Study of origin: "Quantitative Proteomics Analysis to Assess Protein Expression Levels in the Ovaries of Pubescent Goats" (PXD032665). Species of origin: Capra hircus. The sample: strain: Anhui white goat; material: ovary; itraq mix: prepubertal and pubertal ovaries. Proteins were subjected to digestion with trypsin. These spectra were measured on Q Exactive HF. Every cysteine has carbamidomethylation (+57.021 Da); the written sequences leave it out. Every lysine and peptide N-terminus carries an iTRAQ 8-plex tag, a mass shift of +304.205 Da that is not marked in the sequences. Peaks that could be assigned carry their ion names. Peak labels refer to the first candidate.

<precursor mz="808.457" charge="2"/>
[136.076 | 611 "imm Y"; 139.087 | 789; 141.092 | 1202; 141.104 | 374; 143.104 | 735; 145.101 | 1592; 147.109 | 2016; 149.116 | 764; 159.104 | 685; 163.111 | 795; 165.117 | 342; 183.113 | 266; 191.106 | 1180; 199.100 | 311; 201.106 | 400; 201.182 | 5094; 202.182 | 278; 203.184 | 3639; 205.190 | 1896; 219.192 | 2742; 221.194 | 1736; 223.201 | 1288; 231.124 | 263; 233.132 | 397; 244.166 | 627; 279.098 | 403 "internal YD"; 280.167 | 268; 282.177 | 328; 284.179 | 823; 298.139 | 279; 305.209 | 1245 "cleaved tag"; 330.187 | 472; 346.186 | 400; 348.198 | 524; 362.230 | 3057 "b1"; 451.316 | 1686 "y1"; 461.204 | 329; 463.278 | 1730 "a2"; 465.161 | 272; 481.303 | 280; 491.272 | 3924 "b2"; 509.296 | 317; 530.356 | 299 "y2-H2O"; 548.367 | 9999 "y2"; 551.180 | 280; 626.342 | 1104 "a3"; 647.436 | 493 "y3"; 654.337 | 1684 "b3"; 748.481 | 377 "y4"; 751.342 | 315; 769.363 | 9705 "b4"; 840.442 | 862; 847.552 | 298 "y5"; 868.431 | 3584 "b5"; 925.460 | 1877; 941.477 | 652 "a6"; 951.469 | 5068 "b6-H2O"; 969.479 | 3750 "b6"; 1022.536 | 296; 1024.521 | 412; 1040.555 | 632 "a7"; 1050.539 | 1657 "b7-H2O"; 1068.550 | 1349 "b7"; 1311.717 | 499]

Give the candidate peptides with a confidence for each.
GEYDVTVPK
P(correct): 0.99
Other possibilities: none

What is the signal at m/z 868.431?
m/z 868.431 is b5: the first 5 residues (GEYDV), charge 1+.

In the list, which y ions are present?
y1, y2, y3, y4 and y5.